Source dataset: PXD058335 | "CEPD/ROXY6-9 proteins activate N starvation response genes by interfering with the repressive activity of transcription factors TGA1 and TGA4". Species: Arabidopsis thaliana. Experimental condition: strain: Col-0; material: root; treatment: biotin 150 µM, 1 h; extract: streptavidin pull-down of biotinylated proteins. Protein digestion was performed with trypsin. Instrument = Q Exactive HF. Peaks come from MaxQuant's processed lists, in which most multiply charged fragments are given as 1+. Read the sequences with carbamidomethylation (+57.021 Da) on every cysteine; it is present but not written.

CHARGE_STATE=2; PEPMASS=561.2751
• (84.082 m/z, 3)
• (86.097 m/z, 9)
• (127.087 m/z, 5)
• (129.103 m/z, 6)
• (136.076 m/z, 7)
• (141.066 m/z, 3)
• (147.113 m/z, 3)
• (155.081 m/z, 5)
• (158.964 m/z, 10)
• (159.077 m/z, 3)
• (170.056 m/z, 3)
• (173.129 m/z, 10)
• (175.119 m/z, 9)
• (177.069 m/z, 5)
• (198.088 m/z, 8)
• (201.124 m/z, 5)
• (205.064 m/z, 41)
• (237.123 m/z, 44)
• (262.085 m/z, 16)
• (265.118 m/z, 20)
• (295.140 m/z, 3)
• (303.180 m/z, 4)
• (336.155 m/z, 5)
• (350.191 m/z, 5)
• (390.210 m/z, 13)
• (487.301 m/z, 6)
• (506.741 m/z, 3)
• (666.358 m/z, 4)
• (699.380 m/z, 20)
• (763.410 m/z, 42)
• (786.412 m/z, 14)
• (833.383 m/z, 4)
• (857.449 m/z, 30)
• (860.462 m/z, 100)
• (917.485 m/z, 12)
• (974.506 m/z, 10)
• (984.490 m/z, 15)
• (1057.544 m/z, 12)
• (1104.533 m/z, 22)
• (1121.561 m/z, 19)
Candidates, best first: {"M[+15.9949]GGPPLYSQR": "secure, 99%"}
Mods: oxidation on M1
Elemental formula: C48H76N14O15S
Calculated mass: 1120.5335 Da
Error: +1.9 ppm
Explained intensity: 53%
Cleavages seen: 8 of 9
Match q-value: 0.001
Observed mass: 1120.536 Da
Residues the ladder does not order: L6-Y7
Ion assignments: {"86.097": "imm(L/I)", "127.087": "internal GP-CO", "136.076": "imm(Y)", "141.066": "b2-CH4SO", "155.081": "internal GP", "175.119": "y1", "177.069": "a2", "198.088": "b3-CH4SO", "205.064": "b2", "262.085": "b3", "295.140": "b4-CH4SO", "303.180": "y2", "390.210": "y3", "666.358": "y5", "763.410": "y6", "860.462": "y7", "917.485": "y8", "974.506": "y9"}